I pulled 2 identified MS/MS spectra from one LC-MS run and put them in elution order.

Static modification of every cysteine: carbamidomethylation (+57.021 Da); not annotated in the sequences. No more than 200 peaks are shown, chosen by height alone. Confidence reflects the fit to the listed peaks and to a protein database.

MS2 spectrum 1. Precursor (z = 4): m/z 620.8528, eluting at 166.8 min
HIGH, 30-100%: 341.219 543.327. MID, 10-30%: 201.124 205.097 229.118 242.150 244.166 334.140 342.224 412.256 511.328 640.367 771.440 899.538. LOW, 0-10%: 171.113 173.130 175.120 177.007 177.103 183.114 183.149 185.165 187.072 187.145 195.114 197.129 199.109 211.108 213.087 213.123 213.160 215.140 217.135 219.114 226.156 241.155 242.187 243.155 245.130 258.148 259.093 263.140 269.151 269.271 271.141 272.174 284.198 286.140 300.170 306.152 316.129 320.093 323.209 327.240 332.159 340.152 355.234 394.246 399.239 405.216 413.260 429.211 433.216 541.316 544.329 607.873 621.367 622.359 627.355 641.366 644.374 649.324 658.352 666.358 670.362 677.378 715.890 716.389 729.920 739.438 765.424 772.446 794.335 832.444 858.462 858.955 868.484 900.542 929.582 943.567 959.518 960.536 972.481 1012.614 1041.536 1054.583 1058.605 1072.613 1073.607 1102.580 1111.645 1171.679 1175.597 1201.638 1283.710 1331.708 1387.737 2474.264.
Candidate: AAVLWELKKPFSIEEVEVAPPK (confidence 0.99)
Formula: C118H186N26O32
Cleavages seen: 11 of 21
Precursor neutral mass: 2479.382 Da
Peaks accounted for: 171.11 -> y3^2; 226.16 -> y2-18; 242.15 -> b3; 243.16 -> b3+i; 244.17 -> y2; 284.20 -> internal-AVL; 323.21 -> y3-18; 327.24 -> a4; 332.16 -> internal-PFS; 341.22 -> y3; 342.22 -> y3+i; 355.23 -> b4; 394.25 -> y4-18; 399.24 -> internal-VLW; 412.26 -> y4; 413.26 -> y4+i; 429.21 -> internal-LWE; 511.33 -> y5; 541.32 -> b5; 640.37 -> y6; 641.37 -> y6+i; 670.36 -> b6; 677.38 -> b12-17^2; 739.44 -> y7; 765.42 -> b7-18; 868.48 -> y8; 1054.58 -> y18-18^2

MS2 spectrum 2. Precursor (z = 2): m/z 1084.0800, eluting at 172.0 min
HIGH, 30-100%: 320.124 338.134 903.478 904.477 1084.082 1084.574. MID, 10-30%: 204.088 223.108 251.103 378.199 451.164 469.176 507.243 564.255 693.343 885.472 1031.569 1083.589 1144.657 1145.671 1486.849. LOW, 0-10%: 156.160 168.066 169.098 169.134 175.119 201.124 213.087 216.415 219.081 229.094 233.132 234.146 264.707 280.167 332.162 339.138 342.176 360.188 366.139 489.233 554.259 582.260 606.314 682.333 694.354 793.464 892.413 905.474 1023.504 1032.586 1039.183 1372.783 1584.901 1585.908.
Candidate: SYSMIVNNLLKPISVEGSSK with an M+1 precursor (confidence 0.90)
Formula: C95H160N24O31S
Cleavages seen: 12 of 19
Source protein: Calcyclin-binding protein (CACYBP, Q9HB71)
Protein positions: 124-143
Precursor neutral mass: 2166.145 Da (M+1 peak)
Peaks accounted for: 201.12 -> internal-IS; 219.08 -> internal-SM; 223.11 -> a2; 229.09 -> internal-NN; 234.15 -> y2; 251.10 -> b2; 320.12 -> b3-18; 332.16 -> internal-SMI; 338.13 -> b3; 339.14 -> b3+i; 342.18 -> internal-NNL; 360.19 -> y4-18; 378.20 -> y4; 451.16 -> b4-18; 469.18 -> b4; 489.23 -> y5-18; 507.24 -> y5; 564.26 -> b5-18; 582.26 -> b5; 606.31 -> y6; 693.34 -> y7; 885.47 -> y9-18; 903.48 -> y9; 904.48 -> y9+i; 905.47 -> y9+2i; 1031.57 -> y10; 1144.66 -> y11; 1584.90 -> y15; 1585.91 -> y15+i

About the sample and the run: The sample under study is from Homo sapiens. The sample: material: colon mucosa biopsy (sigmoid); clinical group: healthy control; method: nanoLC C18, Q Exactive Plus, positive DDA, label-free. The digestion used trypsin. Fragmentation used: HCD.